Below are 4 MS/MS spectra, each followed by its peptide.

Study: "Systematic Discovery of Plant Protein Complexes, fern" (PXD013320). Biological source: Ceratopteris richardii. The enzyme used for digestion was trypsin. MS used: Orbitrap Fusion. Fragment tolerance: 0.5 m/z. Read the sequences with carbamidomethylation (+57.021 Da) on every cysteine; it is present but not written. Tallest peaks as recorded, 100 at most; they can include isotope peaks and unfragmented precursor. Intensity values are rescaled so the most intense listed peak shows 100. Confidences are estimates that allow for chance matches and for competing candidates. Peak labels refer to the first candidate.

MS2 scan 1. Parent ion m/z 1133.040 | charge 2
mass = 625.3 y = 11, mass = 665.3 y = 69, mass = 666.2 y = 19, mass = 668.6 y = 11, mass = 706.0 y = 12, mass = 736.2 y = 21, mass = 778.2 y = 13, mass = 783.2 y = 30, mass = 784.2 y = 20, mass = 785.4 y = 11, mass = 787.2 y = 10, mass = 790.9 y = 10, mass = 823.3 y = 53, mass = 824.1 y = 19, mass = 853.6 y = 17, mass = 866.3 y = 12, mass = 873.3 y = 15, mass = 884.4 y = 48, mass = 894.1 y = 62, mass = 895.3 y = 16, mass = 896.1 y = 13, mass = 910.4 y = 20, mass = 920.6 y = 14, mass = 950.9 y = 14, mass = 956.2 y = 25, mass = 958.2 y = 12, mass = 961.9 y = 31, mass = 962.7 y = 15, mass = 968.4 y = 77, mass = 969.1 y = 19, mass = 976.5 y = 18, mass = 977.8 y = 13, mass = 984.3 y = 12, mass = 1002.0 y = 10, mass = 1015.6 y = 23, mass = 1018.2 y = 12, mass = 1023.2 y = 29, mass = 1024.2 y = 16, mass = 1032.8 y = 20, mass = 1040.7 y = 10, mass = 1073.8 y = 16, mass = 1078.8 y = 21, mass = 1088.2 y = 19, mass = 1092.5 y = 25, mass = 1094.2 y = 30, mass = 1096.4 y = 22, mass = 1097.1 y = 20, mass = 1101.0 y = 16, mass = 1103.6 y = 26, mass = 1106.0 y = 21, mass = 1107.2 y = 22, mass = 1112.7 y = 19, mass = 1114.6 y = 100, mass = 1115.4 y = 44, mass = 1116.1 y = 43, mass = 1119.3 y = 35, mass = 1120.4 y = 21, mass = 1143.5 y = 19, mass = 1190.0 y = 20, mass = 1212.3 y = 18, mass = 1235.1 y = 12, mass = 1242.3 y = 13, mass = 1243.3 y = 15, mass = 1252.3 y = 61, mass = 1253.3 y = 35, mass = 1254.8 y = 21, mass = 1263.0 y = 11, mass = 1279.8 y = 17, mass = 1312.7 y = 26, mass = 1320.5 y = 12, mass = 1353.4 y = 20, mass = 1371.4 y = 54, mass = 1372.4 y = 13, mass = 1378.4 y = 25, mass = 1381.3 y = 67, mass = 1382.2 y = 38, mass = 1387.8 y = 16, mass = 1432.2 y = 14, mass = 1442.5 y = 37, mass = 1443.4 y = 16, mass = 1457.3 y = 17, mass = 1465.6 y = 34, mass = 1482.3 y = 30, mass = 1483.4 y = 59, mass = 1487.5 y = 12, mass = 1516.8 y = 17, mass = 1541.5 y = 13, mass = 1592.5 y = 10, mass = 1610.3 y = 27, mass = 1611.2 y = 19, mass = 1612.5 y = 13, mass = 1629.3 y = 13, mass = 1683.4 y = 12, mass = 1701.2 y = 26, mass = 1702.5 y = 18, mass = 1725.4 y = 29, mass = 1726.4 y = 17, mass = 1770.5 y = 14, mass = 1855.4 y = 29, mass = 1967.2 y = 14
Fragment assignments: 665.3 [y6] | 1381.3 [y13] | 894.1 [y9] | 1252.3 [y12] | 1371.4 [b13] | 823.3 [y8] | 884.4 [b9] | 1382.2 [y13 13C] | 1442.5 [b14] | 1253.3 [y12 13C] | 783.2 [b8] | 1482.3 [y14] | 1725.4 [y17] | 1023.2 [y10] | 1610.3 [y16] | 1096.4 [b11-H2O] | 736.2 [y7] | 1353.4 [b13-H2O] | 666.2 [y6 13C] | 1611.2 [y16 13C] | 1726.4 [y17 13C] | 1024.2 [y10 13C] | 1443.4 [b14 13C] | 1770.5 [b18-H2O] | 1242.3 [b12] | 1372.4 [b13 13C] | 984.3 [y19 2+] | 866.3 [b9-H2O] | 1040.7 [y20 2+]
Top candidate: ALLLEDGATETQEASATSNTDK
Match confidence: 99%
Monoisotopic mass: 2264.0656 Da
Explained intensity: 37%
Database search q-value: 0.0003

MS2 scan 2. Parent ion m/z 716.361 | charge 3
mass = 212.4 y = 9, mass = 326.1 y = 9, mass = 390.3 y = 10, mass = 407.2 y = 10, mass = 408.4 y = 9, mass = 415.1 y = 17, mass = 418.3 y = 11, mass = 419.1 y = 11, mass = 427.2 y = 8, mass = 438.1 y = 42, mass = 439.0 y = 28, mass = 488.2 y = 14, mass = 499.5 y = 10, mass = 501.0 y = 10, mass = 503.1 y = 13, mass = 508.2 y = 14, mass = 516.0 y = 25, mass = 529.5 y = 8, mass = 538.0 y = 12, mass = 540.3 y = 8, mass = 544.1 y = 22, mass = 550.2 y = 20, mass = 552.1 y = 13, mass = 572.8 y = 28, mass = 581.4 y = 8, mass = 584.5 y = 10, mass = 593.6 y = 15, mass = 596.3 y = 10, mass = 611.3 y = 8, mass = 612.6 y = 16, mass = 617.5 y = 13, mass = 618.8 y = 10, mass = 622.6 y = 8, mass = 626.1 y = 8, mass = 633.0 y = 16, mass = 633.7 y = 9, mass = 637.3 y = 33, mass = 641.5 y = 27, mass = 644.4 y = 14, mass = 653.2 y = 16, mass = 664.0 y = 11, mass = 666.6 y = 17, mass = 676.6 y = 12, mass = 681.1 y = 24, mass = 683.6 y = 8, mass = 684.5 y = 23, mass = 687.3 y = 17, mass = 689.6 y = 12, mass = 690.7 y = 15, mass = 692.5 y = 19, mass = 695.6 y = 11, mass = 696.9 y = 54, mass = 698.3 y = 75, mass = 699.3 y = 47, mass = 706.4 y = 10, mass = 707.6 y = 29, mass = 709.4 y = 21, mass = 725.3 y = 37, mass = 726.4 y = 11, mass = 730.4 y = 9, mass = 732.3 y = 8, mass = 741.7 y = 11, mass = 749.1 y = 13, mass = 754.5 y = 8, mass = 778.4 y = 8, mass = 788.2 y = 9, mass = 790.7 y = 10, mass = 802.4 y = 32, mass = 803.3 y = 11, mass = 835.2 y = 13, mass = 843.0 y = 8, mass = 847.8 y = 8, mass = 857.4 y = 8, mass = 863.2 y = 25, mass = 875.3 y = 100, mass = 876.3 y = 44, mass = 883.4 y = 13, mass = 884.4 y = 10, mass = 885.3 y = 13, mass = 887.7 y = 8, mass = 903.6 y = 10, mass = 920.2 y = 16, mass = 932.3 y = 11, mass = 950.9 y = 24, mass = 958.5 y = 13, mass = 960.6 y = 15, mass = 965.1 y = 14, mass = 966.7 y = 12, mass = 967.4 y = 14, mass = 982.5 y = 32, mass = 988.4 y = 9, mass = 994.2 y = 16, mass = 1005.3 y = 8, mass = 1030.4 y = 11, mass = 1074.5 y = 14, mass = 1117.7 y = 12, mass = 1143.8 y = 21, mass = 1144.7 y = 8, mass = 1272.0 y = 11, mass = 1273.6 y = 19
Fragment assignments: 875.3 [y7] | 876.3 [y7 13C] | 438.1 [y7 2+] | 637.3 [b11 2+] | 802.4 [y13 2+] | 641.5 [b6] | 863.2 [b15 2+] | 516.0 [b9 2+] | 544.1 [b5] | 415.1 [b4] | 633.0 [y10 2+] | 883.4 [b8] | 1117.7 [y9] | 1030.4 [b9 or y17 2+] | 778.4 [y6] | 754.5 [b7]
Top candidate: SAQQEPIEFIEPEILM[+15.9949]TR
Match confidence: 99%
Monoisotopic mass: 2146.0616 Da
Explained intensity: 26%
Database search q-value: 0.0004

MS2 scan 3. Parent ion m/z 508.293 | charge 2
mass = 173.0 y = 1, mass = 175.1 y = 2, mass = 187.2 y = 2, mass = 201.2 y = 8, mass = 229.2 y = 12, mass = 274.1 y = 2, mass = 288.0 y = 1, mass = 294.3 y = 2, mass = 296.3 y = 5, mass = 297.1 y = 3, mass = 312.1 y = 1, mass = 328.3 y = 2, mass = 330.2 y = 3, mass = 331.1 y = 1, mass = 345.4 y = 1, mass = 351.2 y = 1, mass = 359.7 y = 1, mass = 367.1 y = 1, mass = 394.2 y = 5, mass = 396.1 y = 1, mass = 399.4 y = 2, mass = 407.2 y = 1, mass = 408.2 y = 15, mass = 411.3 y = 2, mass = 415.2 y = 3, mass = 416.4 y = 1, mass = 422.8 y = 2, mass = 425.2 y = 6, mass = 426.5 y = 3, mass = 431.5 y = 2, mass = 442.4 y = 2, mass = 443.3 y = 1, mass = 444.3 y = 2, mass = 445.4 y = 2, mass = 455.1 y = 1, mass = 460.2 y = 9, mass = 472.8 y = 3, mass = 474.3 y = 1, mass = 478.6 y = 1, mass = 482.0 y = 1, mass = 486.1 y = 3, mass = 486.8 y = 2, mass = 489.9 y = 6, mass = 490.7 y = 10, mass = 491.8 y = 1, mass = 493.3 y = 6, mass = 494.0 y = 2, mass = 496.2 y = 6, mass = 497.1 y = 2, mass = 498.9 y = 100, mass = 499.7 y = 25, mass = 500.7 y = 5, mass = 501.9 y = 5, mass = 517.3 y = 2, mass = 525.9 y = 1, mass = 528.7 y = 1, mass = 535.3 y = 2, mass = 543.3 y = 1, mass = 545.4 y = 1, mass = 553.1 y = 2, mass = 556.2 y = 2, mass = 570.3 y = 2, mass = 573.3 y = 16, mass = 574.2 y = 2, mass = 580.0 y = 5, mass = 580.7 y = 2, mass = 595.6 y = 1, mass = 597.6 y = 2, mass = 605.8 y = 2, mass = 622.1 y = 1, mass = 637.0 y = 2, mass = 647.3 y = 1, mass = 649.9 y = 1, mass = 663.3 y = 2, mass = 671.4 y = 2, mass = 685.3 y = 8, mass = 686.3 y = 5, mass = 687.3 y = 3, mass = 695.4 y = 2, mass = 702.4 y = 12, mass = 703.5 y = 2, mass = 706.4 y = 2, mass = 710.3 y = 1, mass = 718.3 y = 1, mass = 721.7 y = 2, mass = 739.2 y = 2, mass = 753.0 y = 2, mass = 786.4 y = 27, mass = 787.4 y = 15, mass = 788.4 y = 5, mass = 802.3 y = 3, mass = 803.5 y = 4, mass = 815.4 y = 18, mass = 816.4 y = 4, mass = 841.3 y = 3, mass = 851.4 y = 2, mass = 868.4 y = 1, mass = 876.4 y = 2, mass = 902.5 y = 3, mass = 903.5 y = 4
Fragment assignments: 498.9 [precursor-H2O 2+] | 815.4 [y7] | 573.3 [y5] | 408.2 [y7 2+] | 702.4 [y6] | 460.2 [y4] | 201.2 [b2] | 685.3 [y6-NH3] | 425.2 [b4-H2O] | 816.4 [y7 13C] | 902.5 [y8] | 703.5 [y6 13C] | 574.2 [y5 13C] | 175.1 [y1] | 671.4 [b6]
Top candidate: LSLELDAVR
Match confidence: 99%
Monoisotopic mass: 1014.5710 Da
Explained intensity: 43%
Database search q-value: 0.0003

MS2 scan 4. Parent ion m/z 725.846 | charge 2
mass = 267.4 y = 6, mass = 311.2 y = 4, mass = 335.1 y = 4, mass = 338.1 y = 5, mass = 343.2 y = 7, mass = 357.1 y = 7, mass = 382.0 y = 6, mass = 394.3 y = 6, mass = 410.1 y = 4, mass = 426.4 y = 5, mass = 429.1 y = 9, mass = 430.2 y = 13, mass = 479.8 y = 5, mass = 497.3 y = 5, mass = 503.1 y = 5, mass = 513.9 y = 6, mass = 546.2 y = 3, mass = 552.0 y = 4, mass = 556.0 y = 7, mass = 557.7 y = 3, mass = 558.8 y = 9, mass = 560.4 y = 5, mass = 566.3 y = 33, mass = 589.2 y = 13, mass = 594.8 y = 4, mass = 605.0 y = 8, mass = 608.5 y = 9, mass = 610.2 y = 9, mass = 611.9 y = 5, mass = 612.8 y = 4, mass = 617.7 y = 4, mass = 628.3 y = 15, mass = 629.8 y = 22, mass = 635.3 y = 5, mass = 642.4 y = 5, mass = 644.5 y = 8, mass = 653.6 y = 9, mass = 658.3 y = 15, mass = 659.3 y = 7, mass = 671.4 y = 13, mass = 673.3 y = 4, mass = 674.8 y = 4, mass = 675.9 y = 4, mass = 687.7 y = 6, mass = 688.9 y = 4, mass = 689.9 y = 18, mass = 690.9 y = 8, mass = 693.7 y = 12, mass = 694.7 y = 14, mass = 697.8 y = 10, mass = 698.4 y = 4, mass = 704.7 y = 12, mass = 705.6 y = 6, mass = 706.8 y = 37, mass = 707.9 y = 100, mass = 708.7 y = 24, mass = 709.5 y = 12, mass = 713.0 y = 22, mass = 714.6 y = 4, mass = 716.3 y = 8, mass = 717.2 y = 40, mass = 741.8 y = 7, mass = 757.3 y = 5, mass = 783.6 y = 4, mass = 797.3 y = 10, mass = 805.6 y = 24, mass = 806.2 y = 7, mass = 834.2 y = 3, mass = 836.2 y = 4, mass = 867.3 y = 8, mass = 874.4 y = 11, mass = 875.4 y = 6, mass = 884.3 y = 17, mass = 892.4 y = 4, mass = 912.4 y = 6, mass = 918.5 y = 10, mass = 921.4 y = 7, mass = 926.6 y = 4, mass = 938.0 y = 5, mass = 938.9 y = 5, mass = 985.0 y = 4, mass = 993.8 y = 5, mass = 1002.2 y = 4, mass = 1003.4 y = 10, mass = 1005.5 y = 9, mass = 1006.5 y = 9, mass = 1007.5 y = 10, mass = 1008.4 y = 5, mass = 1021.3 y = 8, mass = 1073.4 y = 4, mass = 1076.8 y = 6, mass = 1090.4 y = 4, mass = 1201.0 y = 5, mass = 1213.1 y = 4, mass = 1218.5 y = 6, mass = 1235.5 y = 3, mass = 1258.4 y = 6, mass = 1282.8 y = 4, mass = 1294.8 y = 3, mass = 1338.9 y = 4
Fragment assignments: 717.2 [precursor-H2O 2+] | 805.6 [y7] | 658.3 [y6] | 628.3 [b7-H2O] | 430.2 [y4] | 874.4 [b9-H2O] | 1003.4 [b10-H2O] | 918.5 [y8] | 1005.5 [y9] | 1021.3 [b10] | 343.2 [y3] | 357.1 [b4-H2O] | 659.3 [y6 13C] | 875.4 [b9-H2O 13C] | 1090.4 [b11-H2O] | 892.4 [b9]
Top candidate: ESTGASIM[+15.9949]VESPAR
Match confidence: 99%
Monoisotopic mass: 1449.6770 Da
Explained intensity: 21%
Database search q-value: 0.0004